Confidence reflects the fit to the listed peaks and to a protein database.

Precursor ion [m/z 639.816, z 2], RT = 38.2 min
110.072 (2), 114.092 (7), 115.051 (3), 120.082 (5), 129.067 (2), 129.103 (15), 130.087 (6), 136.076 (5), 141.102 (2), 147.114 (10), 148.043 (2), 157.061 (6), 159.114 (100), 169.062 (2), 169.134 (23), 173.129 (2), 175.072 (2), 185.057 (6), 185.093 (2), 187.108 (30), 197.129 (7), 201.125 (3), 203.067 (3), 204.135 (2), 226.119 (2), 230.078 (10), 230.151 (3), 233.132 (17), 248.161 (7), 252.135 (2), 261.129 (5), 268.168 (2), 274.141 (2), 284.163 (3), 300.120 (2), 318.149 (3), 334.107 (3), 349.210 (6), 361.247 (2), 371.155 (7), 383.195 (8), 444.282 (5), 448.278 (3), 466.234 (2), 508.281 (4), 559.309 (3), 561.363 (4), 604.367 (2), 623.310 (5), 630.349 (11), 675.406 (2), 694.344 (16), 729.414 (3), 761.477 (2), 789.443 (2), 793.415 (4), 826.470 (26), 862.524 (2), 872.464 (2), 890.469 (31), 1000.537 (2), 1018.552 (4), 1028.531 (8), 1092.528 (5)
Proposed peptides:
#1 SVSDPVADM[+15.9949]LTK (near certain, 99%)
Modified residues: oxidation on M9
Theoretical neutral mass: 1277.6173 Da
Backbone bonds with an ion: 10 of 11
Precursor neutral mass: 1277.617 Da
Residues the ladder does not order: S1-V2
Assigned peaks: 129.103: y1-H2O; 130.087: y1-NH3; 147.114: y1; 159.114: a2; 169.134: int. PV-CO; 175.072: int. SD-CO; 185.057: int. SD-H2O; 187.108: b2; 197.129: int. PV; 203.067: int. SD; 230.151: y2-H2O; 233.132: int. M[+15.9949]L-CO; 248.161: y2; 261.129: int. M[+15.9949]L; 268.168: int. PVA; 274.141: b3; 300.120: int. SDP; 334.107: int. ADM[+15.9949]; 361.247: y3; 371.155: b4-H2O; 383.195: int. DPVA; 444.282: y4-CH4SO; 508.281: y4; 559.309: y5-CH4SO; 623.310: y5; 630.349: y6-CH4SO; 694.344: y6; 729.414: y7-CH4SO; 793.415: y7; 826.470: y8-CH4SO; 872.464: y8-H2O; 890.469: y8; 1028.531: y10-CH4SO; 1092.528: y10

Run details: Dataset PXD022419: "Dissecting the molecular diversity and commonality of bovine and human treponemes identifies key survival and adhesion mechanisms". The digestion used trypsin. Instrument = Q Exactive.